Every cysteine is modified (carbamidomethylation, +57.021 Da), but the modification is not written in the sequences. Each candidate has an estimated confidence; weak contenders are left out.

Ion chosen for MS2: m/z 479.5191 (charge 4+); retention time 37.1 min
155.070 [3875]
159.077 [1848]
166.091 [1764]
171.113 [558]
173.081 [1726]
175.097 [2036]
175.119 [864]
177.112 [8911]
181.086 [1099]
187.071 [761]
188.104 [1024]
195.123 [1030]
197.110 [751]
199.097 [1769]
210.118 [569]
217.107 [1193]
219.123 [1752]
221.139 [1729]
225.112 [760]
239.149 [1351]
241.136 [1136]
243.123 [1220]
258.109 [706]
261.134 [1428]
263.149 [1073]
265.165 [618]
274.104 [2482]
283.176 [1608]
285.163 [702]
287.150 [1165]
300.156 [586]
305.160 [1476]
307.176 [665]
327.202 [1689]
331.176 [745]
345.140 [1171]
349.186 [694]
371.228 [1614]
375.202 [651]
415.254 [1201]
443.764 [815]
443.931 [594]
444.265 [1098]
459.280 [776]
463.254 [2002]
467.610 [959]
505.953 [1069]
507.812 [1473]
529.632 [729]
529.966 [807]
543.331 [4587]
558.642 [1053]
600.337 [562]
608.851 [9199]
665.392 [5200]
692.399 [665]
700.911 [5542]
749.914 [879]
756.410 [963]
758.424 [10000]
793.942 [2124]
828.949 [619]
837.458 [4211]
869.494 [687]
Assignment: AGISADALMAKISIQNRR
Assignment confidence: 99%
Other possibilities: nothing close
Molecular formula: C80H143N27O25S; Monoisotopic mass: 1914.0469 Da; Precursor mass error: +0.2 ppm; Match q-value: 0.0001; Measured neutral mass: 1914.047 Da; Order not fixed by the main ion series: A1-I3, I12-R17
Assigned peaks: internal SA at 159.077; internal GI at 171.113; y1 at 175.119; internal AD at 187.071; internal ADA at 258.109; internal SAD at 274.104; internal DAL at 300.156; internal SADA at 345.140; y7^2+ at 443.764; y11^3+ at 443.931; internal LMAK at 444.265; y12^3+ at 467.610; y13^3+ at 505.953; y8^2+ at 507.812; y14^3+ at 529.632; y14^3+ isotope at 529.966; y9^2+ at 543.331; y15^3+ at 558.642; y10-NH3^2+ at 600.337; y10^2+ at 608.851; y11^2+ at 665.392; y12-NH3^2+ at 692.399; y12^2+ at 700.911; y13-NH3^2+ at 749.914; y6-NH3 at 756.410; y13^2+ at 758.424; y14^2+ at 793.942; y15-NH3^2+ at 828.949; y15^2+ at 837.458; y7-NH3 at 869.494

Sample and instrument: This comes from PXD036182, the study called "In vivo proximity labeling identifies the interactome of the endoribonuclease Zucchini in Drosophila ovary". Sample from Drosophila melanogaster. TurboID proximity labeling in Drosophila ovaries was used to map the proximal proteome of the piRNA biogenesis endoribonuclease Zucchini (Zuc). Biotinylated peptides from ovaries expressing Zuc-TurboID were compared with a control TurboID construct, here a nuclear export signal (NES) TurboID. Sample details: material: ovary; genotype: transgenic Zucchini-TurboID; treatment: bait: Zucchini-TurboID; extract: streptavidin-enriched biotinylated peptides. Protease: trypsin. How were the spectra acquired? On Orbitrap Eclipse, using HCD.